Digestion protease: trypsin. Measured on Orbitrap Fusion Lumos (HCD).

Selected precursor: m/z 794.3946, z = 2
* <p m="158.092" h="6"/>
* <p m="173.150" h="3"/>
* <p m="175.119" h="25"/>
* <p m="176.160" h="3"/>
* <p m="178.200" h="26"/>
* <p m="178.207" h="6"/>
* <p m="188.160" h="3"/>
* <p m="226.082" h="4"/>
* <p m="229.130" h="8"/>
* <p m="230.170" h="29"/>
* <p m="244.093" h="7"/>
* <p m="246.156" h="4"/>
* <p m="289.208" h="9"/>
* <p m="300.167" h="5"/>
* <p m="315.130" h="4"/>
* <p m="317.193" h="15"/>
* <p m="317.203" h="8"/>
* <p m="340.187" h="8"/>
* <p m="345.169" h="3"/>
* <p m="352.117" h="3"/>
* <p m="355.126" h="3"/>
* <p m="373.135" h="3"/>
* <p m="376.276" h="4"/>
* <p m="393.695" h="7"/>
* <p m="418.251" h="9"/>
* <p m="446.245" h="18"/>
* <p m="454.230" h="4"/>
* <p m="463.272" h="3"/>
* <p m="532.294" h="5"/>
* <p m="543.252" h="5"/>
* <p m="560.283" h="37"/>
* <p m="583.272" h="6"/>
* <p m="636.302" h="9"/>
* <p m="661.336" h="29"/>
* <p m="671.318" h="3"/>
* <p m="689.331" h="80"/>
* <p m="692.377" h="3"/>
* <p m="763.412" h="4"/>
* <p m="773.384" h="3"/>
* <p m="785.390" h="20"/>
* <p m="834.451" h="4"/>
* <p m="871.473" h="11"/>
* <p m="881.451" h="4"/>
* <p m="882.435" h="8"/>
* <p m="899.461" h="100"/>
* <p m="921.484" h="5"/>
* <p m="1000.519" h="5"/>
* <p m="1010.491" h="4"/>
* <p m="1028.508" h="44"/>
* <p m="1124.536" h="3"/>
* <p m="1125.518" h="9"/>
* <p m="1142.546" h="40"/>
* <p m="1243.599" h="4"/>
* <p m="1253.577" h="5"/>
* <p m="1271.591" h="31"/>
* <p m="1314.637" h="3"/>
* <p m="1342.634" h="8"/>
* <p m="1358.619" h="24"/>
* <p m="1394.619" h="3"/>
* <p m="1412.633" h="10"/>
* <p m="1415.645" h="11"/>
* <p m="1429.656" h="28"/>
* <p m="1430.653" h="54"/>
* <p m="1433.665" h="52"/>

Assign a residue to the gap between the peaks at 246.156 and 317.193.
The peaks are 71.037 apart, matching alanine (A) with residue mass 71.037.

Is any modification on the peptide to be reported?
Yes, the peptide bears a TMT 6/10/11-plex tag on the N-terminus.

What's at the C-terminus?
Arginine (R).

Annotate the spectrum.
175.119: y1, 246.156: y2, 317.193: y3, 345.169: y6 2+, 636.302: y11 2+, 317.203: b1, 446.245: b2, 560.283: b3, 689.331: b4, 899.461: b6, 1028.508: b7, 1142.546: b8, 1271.591: b9, 1342.634: b10, 158.092: y1-NH3, 229.130: y2-NH3, 300.167: y3-NH3, 671.318: b4-H2O, 881.451: b6-H2O, 882.435: b6-NH3, 1010.491: b7-H2O, 1124.536: b8-H2O, 1125.518: b8-NH3, 1253.577: b9-H2O, 289.208: a1, 418.251: a2, 532.294: a3, 661.336: a4, 871.473: a6, 1000.519: a7, 1243.599: a9, 1314.637: a10, 785.390: prec-H2O 2+, 226.082: EN-H2O internal, 244.093: EN internal, 315.130: NEA internal, 340.187: EPI internal, 355.126: ENE-H2O internal, 373.135: ENE internal, 454.230: NEPI internal, 583.272: PIENE internal, 230.170: cleaved tag

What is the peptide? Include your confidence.
1) [+229.1629]-SENEPIENEAAR - 99%

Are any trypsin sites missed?
No site was missed.